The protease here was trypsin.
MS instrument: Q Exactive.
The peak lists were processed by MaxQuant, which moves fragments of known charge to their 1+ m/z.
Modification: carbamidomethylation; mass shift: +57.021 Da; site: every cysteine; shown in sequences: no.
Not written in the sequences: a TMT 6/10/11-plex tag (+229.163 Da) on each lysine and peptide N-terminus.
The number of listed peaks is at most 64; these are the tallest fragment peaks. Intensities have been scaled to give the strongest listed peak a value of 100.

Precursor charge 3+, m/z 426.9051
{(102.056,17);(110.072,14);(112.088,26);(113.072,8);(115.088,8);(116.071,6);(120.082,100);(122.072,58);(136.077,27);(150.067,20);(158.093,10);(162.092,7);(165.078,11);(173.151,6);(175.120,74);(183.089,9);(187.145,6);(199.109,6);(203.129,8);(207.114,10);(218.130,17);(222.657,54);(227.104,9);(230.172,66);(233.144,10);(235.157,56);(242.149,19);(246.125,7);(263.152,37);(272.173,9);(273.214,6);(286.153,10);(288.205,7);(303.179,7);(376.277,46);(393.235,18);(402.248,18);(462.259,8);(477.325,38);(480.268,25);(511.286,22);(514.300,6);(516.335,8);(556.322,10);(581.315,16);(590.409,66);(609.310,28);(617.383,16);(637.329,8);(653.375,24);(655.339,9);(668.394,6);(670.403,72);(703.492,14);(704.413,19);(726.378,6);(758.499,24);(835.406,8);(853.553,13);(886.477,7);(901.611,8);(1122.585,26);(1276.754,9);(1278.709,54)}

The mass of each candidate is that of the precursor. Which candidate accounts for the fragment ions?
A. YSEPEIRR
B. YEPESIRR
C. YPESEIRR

YSEPEIRR (A).

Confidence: highly likely, 95%
Ions assigned:
mz,ion
102.056,imm(E)
112.088,imm(R-NH3)
136.077,imm(Y)
158.093,y1-NH3
175.120,y1
222.657,y3++
230.172,intact tag
393.235,b1
462.259,b2-H2O
480.268,b2
556.322,y4-NH3
581.315,a3
609.310,b3
653.375,y5-NH3
670.403,y5
835.406,b5
886.477,y7
1278.709,precursor